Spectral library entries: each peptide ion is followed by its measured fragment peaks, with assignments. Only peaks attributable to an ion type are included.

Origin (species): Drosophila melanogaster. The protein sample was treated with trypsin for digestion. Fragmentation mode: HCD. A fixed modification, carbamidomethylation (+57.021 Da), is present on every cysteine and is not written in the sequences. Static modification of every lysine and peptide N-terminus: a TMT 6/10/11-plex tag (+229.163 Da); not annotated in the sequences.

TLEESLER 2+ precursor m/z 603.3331
102.055 [22] [immonium E], 112.087 [13] [immonium R-NH3], 158.092 [30] [y1-NH3], 173.129 [15] [SL-CO internal], 175.119 [100] [y1]
201.123 [9] [SL internal], 215.139 [18] [LE-CO internal], 230.170 [93] [tag ion], 243.134 [22] [LE internal], 259.093 [10] [EE internal]
287.135 [13] [y2-NH3], 331.218 [25] [b1], 444.302 [15] [b2], 504.278 [21] [y4], 573.344 [27] [b3]
633.320 [13] [y5], 702.388 [31] [b4], 761.423 [11] [a5], 762.360 [9] [y6], 771.410 [14] [b5-H2O]
789.420 [28] [b5]
Confidence: 99%